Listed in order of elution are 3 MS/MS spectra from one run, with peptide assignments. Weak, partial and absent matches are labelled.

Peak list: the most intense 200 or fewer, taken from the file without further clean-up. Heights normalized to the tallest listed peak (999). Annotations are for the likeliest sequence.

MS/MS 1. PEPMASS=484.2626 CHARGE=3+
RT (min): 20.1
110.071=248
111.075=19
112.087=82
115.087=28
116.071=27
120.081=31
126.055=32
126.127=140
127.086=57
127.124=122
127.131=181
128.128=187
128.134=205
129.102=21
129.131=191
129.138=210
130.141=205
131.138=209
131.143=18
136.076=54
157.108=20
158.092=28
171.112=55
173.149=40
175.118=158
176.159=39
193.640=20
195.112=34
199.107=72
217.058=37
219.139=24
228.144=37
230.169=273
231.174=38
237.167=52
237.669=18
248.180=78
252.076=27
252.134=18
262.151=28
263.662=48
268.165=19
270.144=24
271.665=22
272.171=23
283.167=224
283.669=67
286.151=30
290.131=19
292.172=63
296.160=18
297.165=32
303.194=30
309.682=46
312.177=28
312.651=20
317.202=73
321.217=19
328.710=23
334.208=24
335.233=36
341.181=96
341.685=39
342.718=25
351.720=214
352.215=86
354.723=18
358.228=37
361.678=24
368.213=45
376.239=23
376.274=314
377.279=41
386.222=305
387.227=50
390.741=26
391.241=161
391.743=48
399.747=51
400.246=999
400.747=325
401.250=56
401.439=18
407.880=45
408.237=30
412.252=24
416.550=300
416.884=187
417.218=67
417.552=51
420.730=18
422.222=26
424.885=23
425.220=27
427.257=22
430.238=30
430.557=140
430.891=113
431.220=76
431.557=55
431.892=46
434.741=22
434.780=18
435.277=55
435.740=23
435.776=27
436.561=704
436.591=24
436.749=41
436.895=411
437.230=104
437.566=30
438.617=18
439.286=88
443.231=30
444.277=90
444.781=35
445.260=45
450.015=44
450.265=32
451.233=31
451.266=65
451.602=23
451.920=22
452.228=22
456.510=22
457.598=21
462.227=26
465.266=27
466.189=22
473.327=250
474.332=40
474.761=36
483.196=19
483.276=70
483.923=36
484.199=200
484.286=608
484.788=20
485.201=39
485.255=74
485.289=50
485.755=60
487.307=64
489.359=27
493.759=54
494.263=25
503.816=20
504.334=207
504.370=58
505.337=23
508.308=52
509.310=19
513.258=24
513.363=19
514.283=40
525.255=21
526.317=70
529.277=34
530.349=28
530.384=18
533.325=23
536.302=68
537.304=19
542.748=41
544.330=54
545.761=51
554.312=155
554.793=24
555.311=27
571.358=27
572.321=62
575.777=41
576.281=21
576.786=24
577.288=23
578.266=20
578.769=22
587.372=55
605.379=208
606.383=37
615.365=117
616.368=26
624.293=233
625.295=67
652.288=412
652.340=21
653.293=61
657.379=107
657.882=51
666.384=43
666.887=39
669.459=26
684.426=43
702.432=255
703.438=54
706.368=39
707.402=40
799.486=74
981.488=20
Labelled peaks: {"126.13": "reporter ion", "127.12": "reporter ion", "127.13": "reporter ion", "128.13": "reporter ion", "128.13": "reporter ion", "129.13": "reporter ion", "129.14": "reporter ion", "130.14": "reporter ion", "131.14": "reporter ion", "131.14": "reporter ion", "230.17": "intact tag", "231.17": "intact tag+i", "296.16": "internal-PPT", "303.19": "y3^2", "317.20": "b1", "342.72": "y4-H2O^2", "351.72": "y4^2", "376.27": "y1", "377.28": "y1+i", "386.22": "b2-H3PO4", "387.23": "b2-H3PO4+i", "391.24": "y5-H2O^2", "391.74": "y5-H2O^2+i", "400.25": "y5^2", "400.75": "y5^2+i", "401.25": "y5^2+2i", "466.19": "b2-H2O", "487.31": "y2-NH3", "504.33": "y2", "505.34": "y2+i", "554.31": "b4-H3PO4", "555.31": "b4-H3PO4+i", "587.37": "y3-H2O", "605.38": "y3", "606.38": "y3+i", "624.29": "a4", "625.30": "a4+i", "652.29": "b4", "653.29": "b4+i", "684.43": "y4-H2O", "702.43": "y4", "703.44": "y4+i", "799.49": "y5"}
Rank 1: (tmt)-SS(ph)PAPPTQK(tmt)
P(correct): 0.99
Share of listed intensity explained: 42%; Cleavages seen: 6 of 8; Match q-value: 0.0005; Observed mass: 1449.766 Da

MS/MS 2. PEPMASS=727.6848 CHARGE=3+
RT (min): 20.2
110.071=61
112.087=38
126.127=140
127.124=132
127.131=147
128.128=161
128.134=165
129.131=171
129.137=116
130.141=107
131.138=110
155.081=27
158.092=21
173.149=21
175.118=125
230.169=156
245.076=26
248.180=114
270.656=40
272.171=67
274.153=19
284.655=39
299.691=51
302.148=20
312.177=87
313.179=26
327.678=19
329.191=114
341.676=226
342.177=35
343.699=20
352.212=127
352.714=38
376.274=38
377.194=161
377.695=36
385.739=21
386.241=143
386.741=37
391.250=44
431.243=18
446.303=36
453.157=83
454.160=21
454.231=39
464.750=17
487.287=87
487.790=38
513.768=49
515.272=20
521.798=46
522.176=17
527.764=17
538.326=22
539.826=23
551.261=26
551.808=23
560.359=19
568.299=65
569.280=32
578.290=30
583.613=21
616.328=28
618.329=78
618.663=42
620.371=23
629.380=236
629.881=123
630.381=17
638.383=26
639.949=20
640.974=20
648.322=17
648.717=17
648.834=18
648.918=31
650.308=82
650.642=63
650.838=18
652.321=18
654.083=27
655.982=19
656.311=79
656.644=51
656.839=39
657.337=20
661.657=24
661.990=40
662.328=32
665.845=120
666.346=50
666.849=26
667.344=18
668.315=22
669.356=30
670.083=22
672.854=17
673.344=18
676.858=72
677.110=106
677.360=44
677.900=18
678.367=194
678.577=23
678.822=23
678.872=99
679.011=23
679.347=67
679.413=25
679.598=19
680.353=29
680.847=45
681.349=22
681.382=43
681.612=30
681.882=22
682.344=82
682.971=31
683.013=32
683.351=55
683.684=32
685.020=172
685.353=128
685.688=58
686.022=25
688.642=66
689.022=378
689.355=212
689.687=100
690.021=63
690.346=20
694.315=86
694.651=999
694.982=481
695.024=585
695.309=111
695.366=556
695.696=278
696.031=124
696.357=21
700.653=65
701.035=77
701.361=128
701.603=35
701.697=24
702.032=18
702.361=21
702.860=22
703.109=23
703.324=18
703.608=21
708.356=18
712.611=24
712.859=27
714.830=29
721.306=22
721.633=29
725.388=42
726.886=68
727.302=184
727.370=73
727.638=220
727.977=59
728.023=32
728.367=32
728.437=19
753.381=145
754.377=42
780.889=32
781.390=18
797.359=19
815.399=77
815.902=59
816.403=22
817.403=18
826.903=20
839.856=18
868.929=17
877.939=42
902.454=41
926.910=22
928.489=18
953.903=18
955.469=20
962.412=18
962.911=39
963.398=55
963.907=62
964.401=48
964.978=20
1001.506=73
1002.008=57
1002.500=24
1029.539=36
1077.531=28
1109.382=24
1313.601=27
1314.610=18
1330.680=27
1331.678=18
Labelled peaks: {"110.07": "immonium H", "112.09": "immonium R-NH3", "126.13": "reporter ion", "127.12": "reporter ion", "127.13": "reporter ion", "128.13": "reporter ion", "128.13": "reporter ion", "129.13": "reporter ion", "129.14": "reporter ion", "130.14": "reporter ion", "131.14": "reporter ion", "158.09": "y1-NH3", "175.12": "y1", "230.17": "intact tag", "284.66": "b3^2", "299.69": "y5^2", "302.15": "internal-PGF", "329.19": "y3", "341.68": "b4^2", "342.18": "b4^2+i", "377.19": "b5^2", "377.70": "b5^2+i", "431.24": "b2", "454.23": "b7^2", "464.75": "y9-H3PO4^2", "515.27": "y10-H3PO4^2", "527.76": "b8^2", "568.30": "b3", "569.28": "b9-H2O^2", "578.29": "b9^2", "656.31": "b11-H3PO4^2", "665.85": "y13-H3PO4^2", "666.35": "y13-H3PO4^2+i", "666.85": "y13-H3PO4^2+2i", "682.34": "b4", "683.35": "b4+i", "695.02": "parent-H3PO4^3", "701.36": "y14-H3PO4^2", "714.83": "y13^2", "725.39": "a5", "753.38": "b5", "877.94": "b15-H3PO4^2", "928.49": "y9-H3PO4", "1029.54": "y10-H3PO4", "1313.60": "y12-H2O", "1314.61": "y12-H2O+i", "1330.68": "y13-H3PO4", "1331.68": "y13-H3PO4+i"}
Rank 1: (tmt)-NSHNAPGFTSS(ph)SSLRPGR
P(correct): 0.35
Close rivals: (tmt)-NSHNAPGFTSSSS(ph)LRPGR (prob. 0.30); (tmt)-NSHNAPGFTSSS(ph)SLRPGR (prob. 0.15); (tmt)-NSHNAPGFTS(ph)SSSLRPGR (prob. 0.15)
Observed mass: 2180.033 Da

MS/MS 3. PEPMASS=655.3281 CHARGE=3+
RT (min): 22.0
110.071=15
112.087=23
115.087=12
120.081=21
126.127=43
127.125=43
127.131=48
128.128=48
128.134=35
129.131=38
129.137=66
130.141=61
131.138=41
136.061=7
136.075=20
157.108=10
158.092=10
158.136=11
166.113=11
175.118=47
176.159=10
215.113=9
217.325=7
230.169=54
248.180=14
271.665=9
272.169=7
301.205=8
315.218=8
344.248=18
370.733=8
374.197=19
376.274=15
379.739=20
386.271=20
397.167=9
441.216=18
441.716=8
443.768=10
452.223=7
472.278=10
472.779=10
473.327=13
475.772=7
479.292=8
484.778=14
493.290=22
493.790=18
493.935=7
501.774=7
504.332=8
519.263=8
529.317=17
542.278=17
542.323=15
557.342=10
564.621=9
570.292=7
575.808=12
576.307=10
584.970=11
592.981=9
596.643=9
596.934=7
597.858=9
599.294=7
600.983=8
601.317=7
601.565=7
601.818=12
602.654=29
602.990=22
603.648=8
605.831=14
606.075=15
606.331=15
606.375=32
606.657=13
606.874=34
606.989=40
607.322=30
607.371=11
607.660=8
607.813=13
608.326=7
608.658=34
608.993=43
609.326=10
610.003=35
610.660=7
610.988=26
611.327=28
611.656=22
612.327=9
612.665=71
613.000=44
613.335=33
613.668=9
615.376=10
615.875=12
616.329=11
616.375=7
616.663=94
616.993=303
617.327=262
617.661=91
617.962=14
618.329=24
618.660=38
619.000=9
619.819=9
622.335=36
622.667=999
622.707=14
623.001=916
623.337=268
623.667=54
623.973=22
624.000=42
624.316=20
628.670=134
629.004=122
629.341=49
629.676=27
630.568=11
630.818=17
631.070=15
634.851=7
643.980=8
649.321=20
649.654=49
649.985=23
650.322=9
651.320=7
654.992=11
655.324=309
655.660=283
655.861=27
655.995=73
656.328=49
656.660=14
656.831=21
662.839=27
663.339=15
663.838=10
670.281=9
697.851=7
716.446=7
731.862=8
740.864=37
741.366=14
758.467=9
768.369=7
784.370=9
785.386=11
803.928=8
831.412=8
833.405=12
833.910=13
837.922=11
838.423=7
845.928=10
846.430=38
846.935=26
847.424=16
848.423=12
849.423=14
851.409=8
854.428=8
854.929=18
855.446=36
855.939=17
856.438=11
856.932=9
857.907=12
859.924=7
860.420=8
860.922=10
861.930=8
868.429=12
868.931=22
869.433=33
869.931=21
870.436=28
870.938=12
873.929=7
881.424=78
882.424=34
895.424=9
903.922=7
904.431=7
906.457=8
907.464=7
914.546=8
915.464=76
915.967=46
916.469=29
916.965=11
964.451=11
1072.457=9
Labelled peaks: {"112.09": "immonium R-NH3", "120.08": "immonium F", "126.13": "reporter ion", "127.13": "reporter ion", "127.13": "reporter ion", "128.13": "reporter ion", "128.13": "reporter ion", "129.13": "reporter ion", "129.14": "reporter ion", "130.14": "reporter ion", "131.14": "reporter ion", "136.08": "immonium Y", "157.11": "y1-H2O", "158.09": "y1-NH3", "175.12": "y1", "215.11": "y2-NH3", "230.17": "intact tag", "271.67": "b3-H3PO4^2", "386.27": "b1", "441.22": "y8^2", "441.72": "y8^2+i", "452.22": "y4", "493.29": "b7-H3PO4^2", "493.79": "b7-H3PO4^2+i", "519.26": "y9^2", "542.28": "b7^2", "542.32": "b3-H3PO4", "575.81": "y10^2", "576.31": "y10^2+i", "599.29": "y5", "622.67": "parent-H3PO4^3", "623.00": "parent-H3PO4^3+i", "623.34": "parent-H3PO4^3+2i", "623.67": "parent-H3PO4^3+3i", "649.32": "parent-H2O^3", "649.65": "parent-NH3^3", "649.99": "parent-NH3^3+i", "650.32": "parent-NH3^3+2i", "655.32": "parent^3", "655.66": "parent^3+i", "656.00": "parent^3+2i", "656.33": "parent^3+3i", "662.84": "y12^2", "663.34": "y12^2+i", "663.84": "y12^2+2i", "740.86": "y14-H3PO4^2", "741.37": "y14-H3PO4^2+i", "784.37": "y7", "785.39": "b12^2", "857.91": "b13-H2O^2", "881.42": "y8", "882.42": "y8+i", "895.42": "b14^2"}
Rank 1: (tmt)-RSS(ph)SSIRPGQFGYGR
P(correct): 0.40
Close rivals: (tmt)-RS(ph)SSSIRPGQFGYGR (prob. 0.35); (tmt)-RSSSS(ph)IRPGQFGYGR (prob. 0.10); (tmt)-RSSS(ph)SIRPGQFGYGR (prob. 0.05)
Observed mass: 1962.962 Da

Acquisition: Sample source (organism): Danio rerio. The study asks how loss of the fatty acid elongase elovl6 rewires lipid and glucose metabolism in zebrafish liver. Livers of wild-type and elovl6 knockout fish (three fish pooled per sample, three samples per genotype) were analysed by transcriptomics, TMT proteomics and TMT phosphoproteomics. These runs are high-pH fractions of one TMT-labelled, phosphopeptide-enriched pool holding both genotypes. Conditions of this sample: material: liver; extract: IMAC phosphopeptide enrichment; tmt mix: wild type and elovl6 knockout livers. Enzymatic digestion was performed using trypsin. How were the spectra acquired? On Q Exactive Plus, using HCD.